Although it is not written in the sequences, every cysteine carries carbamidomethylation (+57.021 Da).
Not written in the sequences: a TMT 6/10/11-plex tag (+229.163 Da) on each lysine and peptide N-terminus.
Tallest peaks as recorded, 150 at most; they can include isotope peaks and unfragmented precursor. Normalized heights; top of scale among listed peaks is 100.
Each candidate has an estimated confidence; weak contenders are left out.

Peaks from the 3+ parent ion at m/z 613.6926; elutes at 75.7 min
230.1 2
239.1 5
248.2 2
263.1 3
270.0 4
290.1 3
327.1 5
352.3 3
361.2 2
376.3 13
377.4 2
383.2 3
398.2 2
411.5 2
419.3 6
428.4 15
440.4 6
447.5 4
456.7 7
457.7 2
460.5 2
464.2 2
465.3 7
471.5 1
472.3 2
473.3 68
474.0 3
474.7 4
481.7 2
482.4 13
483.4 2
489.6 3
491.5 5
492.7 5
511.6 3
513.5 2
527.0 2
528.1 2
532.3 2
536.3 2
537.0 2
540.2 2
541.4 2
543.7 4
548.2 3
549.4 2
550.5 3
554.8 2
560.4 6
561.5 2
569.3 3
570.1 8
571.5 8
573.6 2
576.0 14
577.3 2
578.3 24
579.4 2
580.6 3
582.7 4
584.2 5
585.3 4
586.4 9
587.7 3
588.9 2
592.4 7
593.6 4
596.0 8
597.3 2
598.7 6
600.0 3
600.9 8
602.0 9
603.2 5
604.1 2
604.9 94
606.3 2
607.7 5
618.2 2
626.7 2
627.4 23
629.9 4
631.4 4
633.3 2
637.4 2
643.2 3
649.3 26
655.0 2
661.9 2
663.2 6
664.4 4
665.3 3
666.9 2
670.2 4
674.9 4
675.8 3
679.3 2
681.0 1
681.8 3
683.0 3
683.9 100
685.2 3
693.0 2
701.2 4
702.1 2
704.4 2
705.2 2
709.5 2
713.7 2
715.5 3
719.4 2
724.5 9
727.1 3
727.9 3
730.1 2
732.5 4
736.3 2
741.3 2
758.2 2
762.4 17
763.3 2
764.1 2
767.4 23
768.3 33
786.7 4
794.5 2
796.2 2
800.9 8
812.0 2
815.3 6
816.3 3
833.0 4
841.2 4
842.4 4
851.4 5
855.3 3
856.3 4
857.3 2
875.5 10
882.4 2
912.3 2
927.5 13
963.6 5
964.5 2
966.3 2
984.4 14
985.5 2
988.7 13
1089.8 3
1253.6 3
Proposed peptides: {"EVLLGDAGPGDLPK": 0.99}
Mods: only the fixed ones
Elemental formula: C77[13C]8H141N17[15N]2O25
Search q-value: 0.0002
Protein: Acetyl-coenzyme A transporter 1 (Slc33a1, Q99J27)
Location: 50-63
Species: Mus musculus
Precursor neutral mass: 1838.056 Da
Order not shown by the fragments: E1-L4, G5-A7, P9-G10
What each peak is: y1 = 376.3, y2 = 473.3, y3 = 586.4, y6²⁺ = 428.4, y10²⁺ = 578.3, b7 = 927.5, b8 = 984.4, b10²⁺ = 570.1, b11 = 1253.6, b11²⁺ = 627.4, b12²⁺ = 683.9, y1 M+1 = 377.4, b8 M+1 = 985.5

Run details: The specimen is from Mus musculus. Experimental condition: material: liver; strain: Collaborative Cross inbred strains (mixed); mixed: 10 Collaborative Cross mice of both sexes plus pooled reference channel. The peptides come from proteins digested with trypsin. How were the spectra acquired? On Orbitrap Fusion Lumos, using CID. Fragments were measured at unit resolution, so match them within 0.5 m/z.